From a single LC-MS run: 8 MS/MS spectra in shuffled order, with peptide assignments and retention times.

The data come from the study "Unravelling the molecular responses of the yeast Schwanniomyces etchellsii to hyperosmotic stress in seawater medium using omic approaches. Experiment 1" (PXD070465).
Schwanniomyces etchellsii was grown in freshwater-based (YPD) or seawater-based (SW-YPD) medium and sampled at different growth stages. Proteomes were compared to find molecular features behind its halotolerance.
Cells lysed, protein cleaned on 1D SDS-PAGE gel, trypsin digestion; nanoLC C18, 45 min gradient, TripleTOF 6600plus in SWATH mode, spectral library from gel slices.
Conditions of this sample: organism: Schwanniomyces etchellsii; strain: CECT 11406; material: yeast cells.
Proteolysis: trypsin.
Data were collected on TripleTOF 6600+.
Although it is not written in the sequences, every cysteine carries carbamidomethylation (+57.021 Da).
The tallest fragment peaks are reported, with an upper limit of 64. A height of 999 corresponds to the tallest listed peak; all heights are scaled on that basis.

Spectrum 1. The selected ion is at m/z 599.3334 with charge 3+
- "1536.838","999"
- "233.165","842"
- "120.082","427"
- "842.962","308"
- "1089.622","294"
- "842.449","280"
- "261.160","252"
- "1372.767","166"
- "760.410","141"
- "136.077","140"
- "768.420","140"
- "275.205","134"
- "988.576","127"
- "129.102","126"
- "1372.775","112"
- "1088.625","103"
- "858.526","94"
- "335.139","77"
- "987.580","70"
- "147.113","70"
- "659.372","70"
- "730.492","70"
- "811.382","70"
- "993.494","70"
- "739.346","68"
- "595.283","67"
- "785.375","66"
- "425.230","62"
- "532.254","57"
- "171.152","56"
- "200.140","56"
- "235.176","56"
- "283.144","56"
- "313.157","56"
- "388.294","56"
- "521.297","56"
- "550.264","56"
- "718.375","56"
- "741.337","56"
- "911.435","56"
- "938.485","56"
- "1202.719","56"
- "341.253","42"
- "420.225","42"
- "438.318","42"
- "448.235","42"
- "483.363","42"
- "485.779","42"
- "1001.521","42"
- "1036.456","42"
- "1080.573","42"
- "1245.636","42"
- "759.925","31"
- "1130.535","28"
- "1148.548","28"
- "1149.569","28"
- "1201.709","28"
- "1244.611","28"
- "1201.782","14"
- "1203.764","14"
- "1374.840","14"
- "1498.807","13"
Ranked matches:
  LFYGNLTEEDILIKK 99%
Peak identities:
- "1536.838","999" <none>
- "233.165","842" <a2>
- "120.082","427" <immonium F>
- "842.962","308" <none>
- "1089.622","294" <none>
- "842.449","280" <none>
- "261.160","252" <b2>
- "1372.767","166" <y12>
- "760.410","141" <none>
- "136.077","140" <immonium Y>
- "768.420","140" <y13²⁺>
- "275.205","134" <y2>
- "988.576","127" <none>
- "129.102","126" <y1-H2O>
- "1372.775","112" <none>
- "1088.625","103" <y9>
- "858.526","94" <y7>
- "335.139","77" <none>
- "987.580","70" <y8>
- "147.113","70" <y1>
- "659.372","70" <none>
- "730.492","70" <none>
- "811.382","70" <none>
- "993.494","70" <none>
- "739.346","68" <none>
- "595.283","67" <b5>
- "785.375","66" <none>
- "425.230","62" <none>
- "532.254","57" <none>
- "171.152","56" <none>
- "200.140","56" <none>
- "235.176","56" <none>
- "283.144","56" <none>
- "313.157","56" <none>
- "388.294","56" <y3>
- "521.297","56" <none>
- "550.264","56" <none>
- "718.375","56" <none>
- "741.337","56" <none>
- "911.435","56" <none>
- "938.485","56" <none>
- "1202.719","56" <none>
- "341.253","42" <none>
- "420.225","42" <none>
- "438.318","42" <none>
- "448.235","42" <none>
- "483.363","42" <y4-H2O>
- "485.779","42" <y8-NH3²⁺>
- "1001.521","42" <none>
- "1036.456","42" <none>
- "1080.573","42" <none>
- "1245.636","42" <none>
- "759.925","31" <none>
- "1130.535","28" <none>
- "1148.548","28" <none>
- "1149.569","28" <none>
- "1201.709","28" <y10>
- "1244.611","28" <none>
- "1201.782","14" <none>
- "1203.764","14" <none>
- "1374.840","14" <none>
- "1498.807","13" <none>
tR = 26.6 min

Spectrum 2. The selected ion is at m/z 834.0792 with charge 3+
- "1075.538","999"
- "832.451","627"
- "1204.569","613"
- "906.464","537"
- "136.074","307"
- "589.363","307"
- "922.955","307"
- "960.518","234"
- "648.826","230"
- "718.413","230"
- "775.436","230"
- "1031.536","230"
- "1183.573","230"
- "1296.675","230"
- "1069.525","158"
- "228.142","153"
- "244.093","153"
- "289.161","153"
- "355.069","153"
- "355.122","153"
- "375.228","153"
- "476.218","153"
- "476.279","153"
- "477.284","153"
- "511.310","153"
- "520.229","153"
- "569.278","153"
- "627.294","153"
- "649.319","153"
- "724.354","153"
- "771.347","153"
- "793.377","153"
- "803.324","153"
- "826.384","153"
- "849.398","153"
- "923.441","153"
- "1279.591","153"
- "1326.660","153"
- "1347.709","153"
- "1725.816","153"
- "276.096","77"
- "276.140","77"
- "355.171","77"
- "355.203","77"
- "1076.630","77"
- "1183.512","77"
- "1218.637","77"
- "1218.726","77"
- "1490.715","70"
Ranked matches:
  YGEDSKLIYNLEDQGGELTSLR 99%
Peak identities:
- "1075.538","999" <y10>
- "832.451","627" <y8>
- "1204.569","613" <y11>
- "906.464","537" <b8>
- "136.074","307" <immonium Y>
- "589.363","307" <y5>
- "922.955","307" <none>
- "960.518","234" <y9>
- "648.826","230" <b11²⁺>
- "718.413","230" <y6>
- "775.436","230" <y7>
- "1031.536","230" <none>
- "1183.573","230" <b10>
- "1296.675","230" <none>
- "1069.525","158" <b9>
- "228.142","153" <none>
- "244.093","153" <internal DQ>
- "289.161","153" <none>
- "355.069","153" <none>
- "355.122","153" <none>
- "375.228","153" <y3>
- "476.218","153" <none>
- "476.279","153" <y4>
- "477.284","153" <none>
- "511.310","153" <none>
- "520.229","153" <none>
- "569.278","153" <none>
- "627.294","153" <none>
- "649.319","153" <none>
- "724.354","153" <none>
- "771.347","153" <none>
- "793.377","153" <b7>
- "803.324","153" <none>
- "826.384","153" <b14-NH3²⁺>
- "849.398","153" <none>
- "923.441","153" <none>
- "1279.591","153" <none>
- "1326.660","153" <none>
- "1347.709","153" <none>
- "1725.816","153" <b15>
- "276.096","77" <none>
- "276.140","77" <none>
- "355.171","77" <none>
- "355.203","77" <none>
- "1076.630","77" <none>
- "1183.512","77" <none>
- "1218.637","77" <none>
- "1218.726","77" <none>
- "1490.715","70" <none>
tR = 28.8 min

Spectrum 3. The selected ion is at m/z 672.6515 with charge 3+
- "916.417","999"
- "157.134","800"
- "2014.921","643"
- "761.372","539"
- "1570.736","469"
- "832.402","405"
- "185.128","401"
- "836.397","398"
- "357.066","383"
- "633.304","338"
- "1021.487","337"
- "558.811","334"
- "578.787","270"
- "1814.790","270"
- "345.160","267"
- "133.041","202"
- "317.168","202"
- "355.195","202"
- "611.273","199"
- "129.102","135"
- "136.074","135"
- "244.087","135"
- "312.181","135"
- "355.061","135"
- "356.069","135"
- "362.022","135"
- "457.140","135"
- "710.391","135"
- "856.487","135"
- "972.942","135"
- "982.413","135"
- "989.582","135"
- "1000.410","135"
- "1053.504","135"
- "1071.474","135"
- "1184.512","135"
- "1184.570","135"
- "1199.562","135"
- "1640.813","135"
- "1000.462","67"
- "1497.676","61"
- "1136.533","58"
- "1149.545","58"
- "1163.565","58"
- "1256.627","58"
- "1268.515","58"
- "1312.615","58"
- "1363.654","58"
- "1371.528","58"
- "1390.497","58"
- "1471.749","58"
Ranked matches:
  ALCTGEKGFGYAQSSFHR 99%
Peak identities:
- "916.417","999" <y16²⁺>
- "157.134","800" <a2>
- "2014.921","643" <none>
- "761.372","539" <y6>
- "1570.736","469" <y14>
- "832.402","405" <y7>
- "185.128","401" <b2>
- "836.397","398" <y15²⁺>
- "357.066","383" <none>
- "633.304","338" <y5>
- "1021.487","337" <b10>
- "558.811","334" <none>
- "578.787","270" <none>
- "1814.790","270" <y16-NH3>
- "345.160","267" <b3>
- "133.041","202" <none>
- "317.168","202" <a3>
- "355.195","202" <none>
- "611.273","199" <none>
- "129.102","135" <none>
- "136.074","135" <immonium Y>
- "244.087","135" <none>
- "312.181","135" <y2>
- "355.061","135" <none>
- "356.069","135" <none>
- "362.022","135" <none>
- "457.140","135" <none>
- "710.391","135" <none>
- "856.487","135" <none>
- "972.942","135" <y17²⁺>
- "982.413","135" <none>
- "989.582","135" <none>
- "1000.410","135" <none>
- "1053.504","135" <none>
- "1071.474","135" <none>
- "1184.512","135" <none>
- "1184.570","135" <none>
- "1199.562","135" <y10>
- "1640.813","135" <none>
- "1000.462","67" <none>
- "1497.676","61" <none>
- "1136.533","58" <none>
- "1149.545","58" <none>
- "1163.565","58" <none>
- "1256.627","58" <none>
- "1268.515","58" <none>
- "1312.615","58" <none>
- "1363.654","58" <none>
- "1371.528","58" <none>
- "1390.497","58" <none>
- "1471.749","58" <none>
tR = 15.3 min

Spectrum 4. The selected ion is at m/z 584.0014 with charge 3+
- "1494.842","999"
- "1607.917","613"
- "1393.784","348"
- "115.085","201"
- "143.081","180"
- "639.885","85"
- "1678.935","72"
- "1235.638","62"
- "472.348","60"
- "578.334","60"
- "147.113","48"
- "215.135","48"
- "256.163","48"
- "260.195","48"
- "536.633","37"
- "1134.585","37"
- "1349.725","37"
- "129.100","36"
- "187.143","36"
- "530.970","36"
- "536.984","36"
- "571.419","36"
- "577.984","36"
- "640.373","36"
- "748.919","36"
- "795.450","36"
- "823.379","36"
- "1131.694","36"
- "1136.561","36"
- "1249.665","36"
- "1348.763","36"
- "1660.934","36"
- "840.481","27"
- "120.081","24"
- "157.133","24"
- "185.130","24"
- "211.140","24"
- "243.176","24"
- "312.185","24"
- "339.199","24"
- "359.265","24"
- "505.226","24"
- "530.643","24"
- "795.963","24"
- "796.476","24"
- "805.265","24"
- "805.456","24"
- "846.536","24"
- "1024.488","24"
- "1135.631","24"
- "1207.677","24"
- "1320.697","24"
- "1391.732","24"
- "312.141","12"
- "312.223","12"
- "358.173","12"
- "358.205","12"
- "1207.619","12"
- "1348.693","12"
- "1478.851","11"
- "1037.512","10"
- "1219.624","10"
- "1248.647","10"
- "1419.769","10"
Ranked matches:
  AALTDFERFQVLVLK 99%
Peak identities:
- "1494.842","999" <y12>
- "1607.917","613" <y13>
- "1393.784","348" <y11>
- "115.085","201" <a2>
- "143.081","180" <b2>
- "639.885","85" <y10²⁺>
- "1678.935","72" <y14>
- "1235.638","62" <none>
- "472.348","60" <y4>
- "578.334","60" <parent-NH3³⁺>
- "147.113","48" <y1>
- "215.135","48" <none>
- "256.163","48" <b3>
- "260.195","48" <y2>
- "536.633","37" <none>
- "1134.585","37" <none>
- "1349.725","37" <none>
- "129.100","36" <none>
- "187.143","36" <none>
- "530.970","36" <none>
- "536.984","36" <none>
- "571.419","36" <y5>
- "577.984","36" <none>
- "640.373","36" <none>
- "748.919","36" <none>
- "795.450","36" <y13-H2O²⁺>
- "823.379","36" <none>
- "1131.694","36" <y9>
- "1136.561","36" <none>
- "1249.665","36" <none>
- "1348.763","36" <none>
- "1660.934","36" <y14-H2O>
- "840.481","27" <none>
- "120.081","24" <immonium F>
- "157.133","24" <internal AL-CO>
- "185.130","24" <internal AL>
- "211.140","24" <none>
- "243.176","24" <none>
- "312.185","24" <none>
- "339.199","24" <b4-H2O>
- "359.265","24" <y3>
- "505.226","24" <none>
- "530.643","24" <none>
- "795.963","24" <none>
- "796.476","24" <none>
- "805.265","24" <none>
- "805.456","24" <none>
- "846.536","24" <y7>
- "1024.488","24" <none>
- "1135.631","24" <none>
- "1207.677","24" <none>
- "1320.697","24" <none>
- "1391.732","24" <b12>
- "312.141","12" <none>
- "312.223","12" <none>
- "358.173","12" <none>
- "358.205","12" <none>
- "1207.619","12" <none>
- "1348.693","12" <none>
- "1478.851","11" <none>
- "1037.512","10" <none>
- "1219.624","10" <none>
- "1248.647","10" <none>
- "1419.769","10" <none>
tR = 33.4 min

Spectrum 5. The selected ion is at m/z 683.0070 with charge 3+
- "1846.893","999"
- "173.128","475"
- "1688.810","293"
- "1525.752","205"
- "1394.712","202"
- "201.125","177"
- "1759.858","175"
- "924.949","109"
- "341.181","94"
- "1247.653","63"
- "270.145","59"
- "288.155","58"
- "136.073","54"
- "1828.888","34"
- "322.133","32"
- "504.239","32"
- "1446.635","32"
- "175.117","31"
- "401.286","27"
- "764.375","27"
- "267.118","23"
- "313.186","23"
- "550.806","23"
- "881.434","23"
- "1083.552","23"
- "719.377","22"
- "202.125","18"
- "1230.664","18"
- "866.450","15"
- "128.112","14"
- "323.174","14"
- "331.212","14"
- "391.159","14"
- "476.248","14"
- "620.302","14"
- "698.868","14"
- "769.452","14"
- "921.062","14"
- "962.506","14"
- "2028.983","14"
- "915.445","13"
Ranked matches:
  SLSAYMFFANENRDIIR 99%
Peak identities:
- "1846.893","999" <y15>
- "173.128","475" <a2>
- "1688.810","293" <y13>
- "1525.752","205" <y12>
- "1394.712","202" <y11>
- "201.125","177" <b2>
- "1759.858","175" <y14>
- "924.949","109" <none>
- "341.181","94" <b4-H2O>
- "1247.653","63" <y10>
- "270.145","59" <b3-H2O>
- "288.155","58" <b3>
- "136.073","54" <immonium Y>
- "1828.888","34" <y15-H2O>
- "322.133","32" <none>
- "504.239","32" <b5-H2O>
- "1446.635","32" <none>
- "175.117","31" <y1>
- "401.286","27" <y3>
- "764.375","27" <none>
- "267.118","23" <none>
- "313.186","23" <none>
- "550.806","23" <none>
- "881.434","23" <none>
- "1083.552","23" <y9-NH3>
- "719.377","22" <none>
- "202.125","18" <none>
- "1230.664","18" <none>
- "866.450","15" <none>
- "128.112","14" <none>
- "323.174","14" <none>
- "331.212","14" <none>
- "391.159","14" <none>
- "476.248","14" <none>
- "620.302","14" <none>
- "698.868","14" <none>
- "769.452","14" <none>
- "921.062","14" <none>
- "962.506","14" <none>
- "2028.983","14" <none>
- "915.445","13" <y15-NH3²⁺>
tR = 30.2 min

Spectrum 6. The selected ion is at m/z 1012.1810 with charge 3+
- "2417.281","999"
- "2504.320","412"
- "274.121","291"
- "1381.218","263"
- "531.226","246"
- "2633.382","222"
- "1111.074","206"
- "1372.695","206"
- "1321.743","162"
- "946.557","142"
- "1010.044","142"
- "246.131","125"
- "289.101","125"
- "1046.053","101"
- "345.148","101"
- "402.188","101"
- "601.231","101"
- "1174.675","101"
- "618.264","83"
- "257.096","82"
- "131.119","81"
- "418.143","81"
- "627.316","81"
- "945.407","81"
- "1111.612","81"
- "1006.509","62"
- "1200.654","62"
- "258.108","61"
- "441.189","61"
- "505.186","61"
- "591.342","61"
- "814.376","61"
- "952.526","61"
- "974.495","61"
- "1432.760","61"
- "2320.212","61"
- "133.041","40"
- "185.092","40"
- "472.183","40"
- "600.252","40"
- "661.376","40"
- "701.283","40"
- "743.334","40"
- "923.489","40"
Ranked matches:
  LCQESPVMADLNGGLQFLDNLKELTTK 99%
Peak identities:
- "2417.281","999" <y22>
- "2504.320","412" <y23>
- "274.121","291" <b2>
- "1381.218","263" <y25²⁺>
- "531.226","246" <b4>
- "2633.382","222" <y24>
- "1111.074","206" <y20²⁺>
- "1372.695","206" <y25-NH3²⁺>
- "1321.743","162" <y11>
- "946.557","142" <y8>
- "1010.044","142" <y18²⁺>
- "246.131","125" <a2>
- "289.101","125" <none>
- "1046.053","101" <none>
- "345.148","101" <none>
- "402.188","101" <b3>
- "601.231","101" <b5-NH3>
- "1174.675","101" <y10>
- "618.264","83" <b5>
- "257.096","82" <none>
- "131.119","81" <none>
- "418.143","81" <internal CQE>
- "627.316","81" <internal PVMADL>
- "945.407","81" <b8>
- "1111.612","81" <none>
- "1006.509","62" <parent-NH3³⁺>
- "1200.654","62" <none>
- "258.108","61" <internal QE>
- "441.189","61" <none>
- "505.186","61" <none>
- "591.342","61" <y5>
- "814.376","61" <b7>
- "952.526","61" <y17²⁺>
- "974.495","61" <y26³⁺>
- "1432.760","61" <y12-NH3>
- "2320.212","61" <y21>
- "133.041","40" <none>
- "185.092","40" <internal SP>
- "472.183","40" <none>
- "600.252","40" <b5-H2O>
- "661.376","40" <y11²⁺>
- "701.283","40" <none>
- "743.334","40" <none>
- "923.489","40" <none>
tR = 44.7 min

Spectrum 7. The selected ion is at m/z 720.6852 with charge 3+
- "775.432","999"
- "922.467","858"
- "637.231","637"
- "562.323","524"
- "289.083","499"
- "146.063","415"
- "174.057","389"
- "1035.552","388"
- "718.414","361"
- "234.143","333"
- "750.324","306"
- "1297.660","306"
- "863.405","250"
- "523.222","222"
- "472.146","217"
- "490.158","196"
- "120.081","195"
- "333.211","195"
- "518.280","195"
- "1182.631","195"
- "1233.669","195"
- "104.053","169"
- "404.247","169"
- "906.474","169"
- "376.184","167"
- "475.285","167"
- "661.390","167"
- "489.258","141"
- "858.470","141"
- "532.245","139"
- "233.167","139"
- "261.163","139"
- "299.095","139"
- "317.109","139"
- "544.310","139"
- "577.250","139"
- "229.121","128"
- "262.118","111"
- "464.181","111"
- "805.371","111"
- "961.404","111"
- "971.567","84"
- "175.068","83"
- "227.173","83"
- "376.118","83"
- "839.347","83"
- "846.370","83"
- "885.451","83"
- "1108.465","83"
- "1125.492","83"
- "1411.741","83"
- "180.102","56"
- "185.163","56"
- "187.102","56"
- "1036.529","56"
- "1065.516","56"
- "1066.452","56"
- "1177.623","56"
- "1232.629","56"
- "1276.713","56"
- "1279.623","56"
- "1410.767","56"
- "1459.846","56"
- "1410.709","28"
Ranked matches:
  [+42.0106]-MDSNFLIDFLM[+15.9949]GGVSAAVSK 99%
Peak identities:
- "775.432","999" <y9>
- "922.467","858" <y10>
- "637.231","637" <b5>
- "562.323","524" <y6>
- "289.083","499" <b2>
- "146.063","415" <a1>
- "174.057","389" <b1>
- "1035.552","388" <y11>
- "718.414","361" <y8>
- "234.143","333" <y2>
- "750.324","306" <b6>
- "1297.660","306" <y13>
- "863.405","250" <b7>
- "523.222","222" <internal DFLM[+15.9949]>
- "472.146","217" <b4-H2O>
- "490.158","196" <b4>
- "120.081","195" <immonium F>
- "333.211","195" <y3>
- "518.280","195" <y11²⁺>
- "1182.631","195" <y12>
- "1233.669","195" <none>
- "104.053","169" <immonium M>
- "404.247","169" <y4>
- "906.474","169" <none>
- "376.184","167" <internal IDF>
- "475.285","167" <y5>
- "661.390","167" <y7>
- "489.258","141" <none>
- "858.470","141" <y10-CH4SO>
- "532.245","139" <none>
- "233.167","139" <none>
- "261.163","139" <none>
- "299.095","139" <none>
- "317.109","139" <internal DSN>
- "544.310","139" <y6-H2O>
- "577.250","139" <none>
- "229.121","128" <internal ID>
- "262.118","111" <internal NF>
- "464.181","111" <internal DSNF>
- "805.371","111" <none>
- "961.404","111" <b8-NH3>
- "971.567","84" <none>
- "175.068","83" <none>
- "227.173","83" <none>
- "376.118","83" <b3>
- "839.347","83" <none>
- "846.370","83" <b7-NH3>
- "885.451","83" <none>
- "1108.465","83" <b9-NH3>
- "1125.492","83" <b9>
- "1411.741","83" <none>
- "180.102","56" <none>
- "185.163","56" <none>
- "187.102","56" <none>
- "1036.529","56" <none>
- "1065.516","56" <none>
- "1066.452","56" <none>
- "1177.623","56" <none>
- "1232.629","56" <none>
- "1276.713","56" <none>
- "1279.623","56" <y13-H2O>
- "1410.767","56" <none>
- "1459.846","56" <none>
- "1410.709","28" <y14>
tR = 48.1 min

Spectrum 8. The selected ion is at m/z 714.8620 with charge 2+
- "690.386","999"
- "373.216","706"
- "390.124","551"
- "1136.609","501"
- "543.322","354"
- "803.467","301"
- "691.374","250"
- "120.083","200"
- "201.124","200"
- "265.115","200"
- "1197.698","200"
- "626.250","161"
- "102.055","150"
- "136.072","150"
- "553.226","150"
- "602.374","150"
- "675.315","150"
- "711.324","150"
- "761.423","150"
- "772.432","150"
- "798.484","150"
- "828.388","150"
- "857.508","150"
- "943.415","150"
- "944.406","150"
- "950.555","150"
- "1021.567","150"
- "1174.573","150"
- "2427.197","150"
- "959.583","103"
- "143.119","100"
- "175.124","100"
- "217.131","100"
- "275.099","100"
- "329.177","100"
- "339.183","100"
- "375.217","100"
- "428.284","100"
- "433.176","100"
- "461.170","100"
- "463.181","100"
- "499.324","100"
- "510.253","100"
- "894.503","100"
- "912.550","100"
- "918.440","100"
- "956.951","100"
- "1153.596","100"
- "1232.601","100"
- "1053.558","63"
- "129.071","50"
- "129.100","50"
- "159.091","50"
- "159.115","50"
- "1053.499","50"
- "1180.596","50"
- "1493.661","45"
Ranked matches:
  EYDAFLFGIPTR 99%
Peak identities:
- "690.386","999" <y6>
- "373.216","706" <y3>
- "390.124","551" <b3-H2O>
- "1136.609","501" <y10>
- "543.322","354" <y5>
- "803.467","301" <y7>
- "691.374","250" <none>
- "120.083","200" <immonium F>
- "201.124","200" <none>
- "265.115","200" <a2>
- "1197.698","200" <none>
- "626.250","161" <b5>
- "102.055","150" <a1>
- "136.072","150" <none>
- "553.226","150" <none>
- "602.374","150" <none>
- "675.315","150" <none>
- "711.324","150" <none>
- "761.423","150" <none>
- "772.432","150" <none>
- "798.484","150" <none>
- "828.388","150" <none>
- "857.508","150" <none>
- "943.415","150" <b8>
- "944.406","150" <none>
- "950.555","150" <y8>
- "1021.567","150" <y9>
- "1174.573","150" <none>
- "2427.197","150" <none>
- "959.583","103" <none>
- "143.119","100" <none>
- "175.124","100" <none>
- "217.131","100" <none>
- "275.099","100" <b2-H2O>
- "329.177","100" <none>
- "339.183","100" <none>
- "375.217","100" <none>
- "428.284","100" <none>
- "433.176","100" <none>
- "461.170","100" <b4-H2O>
- "463.181","100" <none>
- "499.324","100" <none>
- "510.253","100" <none>
- "894.503","100" <none>
- "912.550","100" <none>
- "918.440","100" <none>
- "956.951","100" <none>
- "1153.596","100" <none>
- "1232.601","100" <none>
- "1053.558","63" <none>
- "129.071","50" <none>
- "129.100","50" <none>
- "159.091","50" <none>
- "159.115","50" <none>
- "1053.499","50" <none>
- "1180.596","50" <none>
- "1493.661","45" <none>
tR = 32.6 min